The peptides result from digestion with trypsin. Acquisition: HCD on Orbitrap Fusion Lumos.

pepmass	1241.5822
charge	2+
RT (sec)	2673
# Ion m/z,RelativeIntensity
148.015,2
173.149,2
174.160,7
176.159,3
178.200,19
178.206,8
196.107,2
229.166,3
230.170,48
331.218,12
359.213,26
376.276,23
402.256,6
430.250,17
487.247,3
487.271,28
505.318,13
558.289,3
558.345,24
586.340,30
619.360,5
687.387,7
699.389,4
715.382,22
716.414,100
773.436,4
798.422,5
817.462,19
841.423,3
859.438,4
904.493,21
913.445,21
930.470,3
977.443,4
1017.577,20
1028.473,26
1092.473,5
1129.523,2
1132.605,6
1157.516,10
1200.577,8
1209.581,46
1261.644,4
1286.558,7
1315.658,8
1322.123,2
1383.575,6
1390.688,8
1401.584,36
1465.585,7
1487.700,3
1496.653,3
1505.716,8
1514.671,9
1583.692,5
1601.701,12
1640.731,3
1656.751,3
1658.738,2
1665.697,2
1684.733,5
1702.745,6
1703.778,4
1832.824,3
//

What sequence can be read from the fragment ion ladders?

Precursor m/z 1241.5822 at 2+ works out to 2481.150 Da neutral mass.

For the y series, read from the C-terminus and start from water plus a proton (19.018):
y1 376.276: +357.258 = K(+229.16)
y2 505.318: +129.042 = E
y3 619.360: +114.042 = N
y4 716.414: +97.054 = P
y5 817.462: +101.048 = T
y6 904.493: +87.031 = S
y7 1017.577: +113.084 = L/I
y8 1132.605: +115.028 = D
y9 1261.644: +129.039 = E
y10 1390.688: +129.044 = E
y11 1505.716: +115.028 = D
Interval from the last y ion to the full peptide (MH+): 976.44 = a gap, not read here

b-ion series, N-terminus onward, starting at 1.007 (a proton):
b1 359.213: +358.206 = E with the terminal +229.16
b2 430.250: +71.037 = A
b3 487.271: +57.021 = G
b4 586.340: +99.069 = V
b5 715.382: +129.042 = E
b7 977.443: +262.061 = tentatively D + M(+15.99), or M + M, order unknown
b8 1092.473: +115.030 = D
b? 1465.585: +373.112 = a gap, not read here
b? 1665.697: +200.112 = tentatively L/I + S, or T + V, order unknown

These singly charged ions give only part of the sequence: [+229.1629]-EAGVE[262.061]DEEDLSTPNEK[+229.1629]. Mass does not tell L from I, so L stands for either.

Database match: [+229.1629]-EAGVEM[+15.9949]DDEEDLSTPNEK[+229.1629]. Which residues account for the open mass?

262.061 Da is M[+15.9949]D, whose residues add up to 262.062.
Calculated mass 2481.147 Da; observed 2481.150 Da.

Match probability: 99%
Peak assignments:
y1	376.276
y2	505.318
y3	619.360
y4	716.414
y5	817.462
y6	904.493
y7	1017.577
y8	1132.605
y9	1261.644
y10	1390.688
y11	1505.716
b1	359.213
b2	430.250
b3	487.271
b4	586.340
b5	715.382
b7	977.443
b8	1092.473
b11	1465.585
b13	1665.697
y4-NH3	699.389
y11-H2O	1487.700
y13-CH4SO	1703.778
y14-CH4SO	1832.824
b6-CH4SO	798.422
b7-CH4SO	913.445
b8-CH4SO	1028.473
b9-CH4SO	1157.516
b10-CH4SO	1286.558
b11-CH4SO	1401.584
b12-CH4SO	1514.671
b13-CH4SO	1601.701
b14-CH4SO	1702.745
a1	331.218
a2	402.256
a4	558.345
a5	687.387
precursor-CH4SO++	1209.581
whole tag	230.170